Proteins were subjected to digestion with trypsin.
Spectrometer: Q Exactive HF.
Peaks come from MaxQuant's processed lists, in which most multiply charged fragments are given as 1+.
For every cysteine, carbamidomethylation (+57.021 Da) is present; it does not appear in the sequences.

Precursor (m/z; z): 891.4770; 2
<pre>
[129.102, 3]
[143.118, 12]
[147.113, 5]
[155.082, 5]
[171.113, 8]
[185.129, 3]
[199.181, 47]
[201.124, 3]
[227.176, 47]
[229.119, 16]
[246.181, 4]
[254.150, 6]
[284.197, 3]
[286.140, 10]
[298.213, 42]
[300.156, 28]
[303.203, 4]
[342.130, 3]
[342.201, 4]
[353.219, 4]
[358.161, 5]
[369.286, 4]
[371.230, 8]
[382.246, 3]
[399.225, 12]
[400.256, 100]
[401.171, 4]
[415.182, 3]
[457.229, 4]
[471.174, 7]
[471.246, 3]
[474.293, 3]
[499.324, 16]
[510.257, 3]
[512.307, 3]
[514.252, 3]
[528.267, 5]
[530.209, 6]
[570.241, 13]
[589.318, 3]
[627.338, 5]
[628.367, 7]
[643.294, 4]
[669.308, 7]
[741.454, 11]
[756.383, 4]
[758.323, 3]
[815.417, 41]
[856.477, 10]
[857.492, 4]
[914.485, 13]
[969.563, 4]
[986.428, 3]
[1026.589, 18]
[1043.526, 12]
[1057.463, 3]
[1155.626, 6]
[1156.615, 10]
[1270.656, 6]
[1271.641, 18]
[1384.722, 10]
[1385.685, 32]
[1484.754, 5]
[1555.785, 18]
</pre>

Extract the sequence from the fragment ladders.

The uncharged mass of the precursor at m/z 891.4770 (2+) is 1780.939 Da.

Start at 19.018 (water plus a proton) and follow the y series from the C-terminus:
y1 147.113: +128.095 = K
y2 246.181: +99.068 = V
y3 303.203: +57.022 = G
y4 400.256: +97.053 = P
y5 499.324: +99.068 = V
y6 628.367: +129.043 = E
y7 741.454: +113.087 = L/I
y8 856.477: +115.023 = D
y9 969.563: +113.086 = L/I
y10 1026.589: +57.026 = G
y11 1155.626: +129.037 = E
y12 1270.656: +115.030 = D
y13 1385.685: +115.029 = D
y14 1484.754: +99.069 = V
y15 1555.785: +71.031 = A
Delta (MH+ - last y): 226.16 = perhaps L/I + L/I

Stepping through the b ions from the N-terminus, beginning from a proton (1.007):
b2 227.176: +226.169 = perhaps L/I + L/I
b3 298.213: +71.037 = A
b5 512.307: +214.094 = a gap that fits D + V (order open)
b6 627.338: +115.031 = D
b7 756.383: +129.045 = E

The steps fix [226.169 Da]AVDDEGLDLEVPGVK, where a mass stands for residues that they leave open. Leu and Ile weigh the same, so both are written L.

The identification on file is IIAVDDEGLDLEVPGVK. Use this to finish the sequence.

226.169: II, 226.168 by calculation
The whole peptide comes to 1780.946 Da, against 1780.939 measured.

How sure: 99%
Assignments:
129.102,y1-H2O
143.118,internal AV-CO
147.113,y1
155.082,internal PG
171.113,internal AV
185.129,internal IA
199.181,a2
201.124,internal LD-CO
227.176,b2
229.119,internal LD
246.181,y2
254.150,internal VPG
284.197,internal IAV
286.140,internal AVD
298.213,b3
300.156,internal EGL
303.203,y3
342.201,internal LDL
353.219,internal VPGV
358.161,internal DLE
382.246,y4-H2O
399.225,internal IAVD
400.256,y4
401.171,internal AVDD
415.182,internal DEGL
457.229,internal DLEV
471.246,internal LDLE
499.324,y5
512.307,b5
627.338,b6
628.367,y6
741.454,y7
756.383,b7
856.477,y8
969.563,y9
1026.589,y10
1155.626,y11
1270.656,y12
1385.685,y13
1484.754,y14
1555.785,y15